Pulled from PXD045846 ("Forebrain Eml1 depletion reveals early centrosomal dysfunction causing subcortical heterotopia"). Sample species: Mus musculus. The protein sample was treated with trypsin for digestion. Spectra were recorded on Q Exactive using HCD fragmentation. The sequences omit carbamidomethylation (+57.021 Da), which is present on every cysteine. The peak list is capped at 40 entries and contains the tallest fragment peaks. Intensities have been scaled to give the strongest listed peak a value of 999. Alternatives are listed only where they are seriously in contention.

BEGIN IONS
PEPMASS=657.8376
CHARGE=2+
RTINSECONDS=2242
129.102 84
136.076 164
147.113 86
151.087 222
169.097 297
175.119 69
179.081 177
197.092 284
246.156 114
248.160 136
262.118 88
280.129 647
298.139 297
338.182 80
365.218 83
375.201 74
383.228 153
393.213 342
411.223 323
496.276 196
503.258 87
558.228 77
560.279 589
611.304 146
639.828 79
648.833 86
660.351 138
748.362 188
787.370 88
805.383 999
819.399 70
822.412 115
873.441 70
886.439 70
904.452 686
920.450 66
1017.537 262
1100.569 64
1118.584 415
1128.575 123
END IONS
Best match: CLFVDLGVYTK
Certainty: 80%
Other possibilities: anything else, 20%
Neutral mass: 1313.661 Da
Interpreted peaks: 805.383 is b7, 904.452 is b8, 393.213 is y3-H2O, 411.223 is y3, 748.362 is b6, 136.076 is immonium Y, 248.160 is y2, 787.370 is b7-H2O, 648.833 is precursor-H2O++, 147.113 is y1, 129.102 is y1-H2O, 886.439 is b8-H2O